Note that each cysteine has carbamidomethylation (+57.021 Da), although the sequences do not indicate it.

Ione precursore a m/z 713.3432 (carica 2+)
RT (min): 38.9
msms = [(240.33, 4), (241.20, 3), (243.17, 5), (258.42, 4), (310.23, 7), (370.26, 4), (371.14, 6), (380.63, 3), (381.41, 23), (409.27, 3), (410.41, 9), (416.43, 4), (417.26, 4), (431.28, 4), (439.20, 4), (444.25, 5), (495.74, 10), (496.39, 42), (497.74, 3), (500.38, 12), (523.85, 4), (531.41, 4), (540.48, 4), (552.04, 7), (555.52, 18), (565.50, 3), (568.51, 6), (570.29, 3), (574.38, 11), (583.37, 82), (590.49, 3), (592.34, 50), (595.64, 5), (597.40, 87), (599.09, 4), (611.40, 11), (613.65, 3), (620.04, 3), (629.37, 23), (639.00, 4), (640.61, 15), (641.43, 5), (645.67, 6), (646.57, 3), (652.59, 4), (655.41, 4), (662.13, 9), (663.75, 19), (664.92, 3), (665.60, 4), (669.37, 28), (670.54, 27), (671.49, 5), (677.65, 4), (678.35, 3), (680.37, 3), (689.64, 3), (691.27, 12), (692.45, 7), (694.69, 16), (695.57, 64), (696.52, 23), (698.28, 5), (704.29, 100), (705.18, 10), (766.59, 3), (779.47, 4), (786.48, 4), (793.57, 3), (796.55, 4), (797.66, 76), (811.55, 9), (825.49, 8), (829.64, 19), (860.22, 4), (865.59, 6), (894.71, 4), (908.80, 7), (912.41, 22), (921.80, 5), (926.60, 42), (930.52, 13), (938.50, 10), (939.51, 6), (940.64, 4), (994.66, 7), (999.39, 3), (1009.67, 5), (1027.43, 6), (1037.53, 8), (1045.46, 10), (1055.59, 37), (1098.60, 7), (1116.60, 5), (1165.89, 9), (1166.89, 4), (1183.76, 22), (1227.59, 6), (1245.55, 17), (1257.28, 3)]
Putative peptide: LEQEESLTDAER(+6)
Conf.: 99%
Calculated mass: 1424.6726 Da; Mass error: -0.6 ppm; Intensity explained: 56%; Bonds covered: 9 of 11; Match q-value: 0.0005; Taxon: Mus musculus; Neutral mass: 1424.672 Da; Residues the ladder does not order: L1-E2, S6-L7
What each peak is: 243.17: b2; 310.23: y2; 381.41: y3; 496.39: y4; 500.38: b4; 583.37: y10-H2O 2+; 592.34: y10 2+; 597.40: y5; 611.40: b5-H2O; 629.37: b5; 704.29: p-H2O 2+; 779.47: y7-H2O; 797.66: y7; 811.55: b7-H2O; 829.64: b7; 926.60: y8; 930.52: b8; 1037.53: y9-H2O; 1045.46: b9; 1055.59: y9; 1098.60: b10-H2O; 1116.60: b10; 1183.76: y10; 1227.59: b11-H2O; 1245.55: b11

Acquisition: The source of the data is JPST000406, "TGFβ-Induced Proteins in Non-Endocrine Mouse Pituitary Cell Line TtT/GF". Sampled organism(s): Mus musculus. Recorded for this sample: strain: TtT/GF; material: cultured cells; silac mix: vehicle (light) and TGFβ (heavy); fraction: fraction 1. Protease for the digest: trypsin. Spectrometer: LTQ Orbitrap. Low-resolution MS/MS; allow 0.5 m/z on fragment masses.